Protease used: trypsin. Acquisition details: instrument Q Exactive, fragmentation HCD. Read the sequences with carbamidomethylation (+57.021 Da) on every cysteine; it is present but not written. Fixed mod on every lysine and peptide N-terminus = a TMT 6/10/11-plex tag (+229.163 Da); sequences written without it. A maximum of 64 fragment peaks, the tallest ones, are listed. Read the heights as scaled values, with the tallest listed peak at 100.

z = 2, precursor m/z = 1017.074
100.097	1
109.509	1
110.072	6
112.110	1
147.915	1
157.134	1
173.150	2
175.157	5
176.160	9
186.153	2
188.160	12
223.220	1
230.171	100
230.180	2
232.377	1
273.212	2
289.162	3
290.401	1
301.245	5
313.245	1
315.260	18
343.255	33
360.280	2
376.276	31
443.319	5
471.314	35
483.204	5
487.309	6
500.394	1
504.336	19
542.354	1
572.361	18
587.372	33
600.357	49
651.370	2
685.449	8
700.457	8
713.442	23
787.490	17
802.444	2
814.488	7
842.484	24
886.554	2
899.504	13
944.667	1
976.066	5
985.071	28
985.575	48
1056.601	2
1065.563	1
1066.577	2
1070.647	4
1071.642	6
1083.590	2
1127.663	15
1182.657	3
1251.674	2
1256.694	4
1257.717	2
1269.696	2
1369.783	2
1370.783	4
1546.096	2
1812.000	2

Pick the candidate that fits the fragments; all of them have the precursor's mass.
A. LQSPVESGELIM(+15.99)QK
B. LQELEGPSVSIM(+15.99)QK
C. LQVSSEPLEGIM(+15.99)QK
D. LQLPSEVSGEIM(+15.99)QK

LQELEGPSVSIM(+15.99)QK, labeled B. A count of matched b and y ions gives 6 for A, 12 for B, 6 for C and 6 for D.

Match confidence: high
Fragment matches: y1 376.276, y2 504.336, y3 651.370, b1 343.255, b2 471.314, b3 600.357, b4 713.442, b5 842.484, b6 899.504, b8 1083.590, b9 1182.657, b10 1269.696, y2-NH3 487.309, y3-CH4SO 587.372, y4-CH4SO 700.457, y5-CH4SO 787.490, y6-CH4SO 886.554, y8-CH4SO 1070.647, y9-CH4SO 1127.663, y11-CH4SO 1369.783, b10-H2O 1251.674, a1 315.260, a2 443.319, a3 572.361, a4 685.449, a5 814.488, precursor-CH4SO 2+ 985.071, intact tag 230.171, precursor-CH4SO 2+ 13C 985.575, y8-CH4SO 13C 1071.642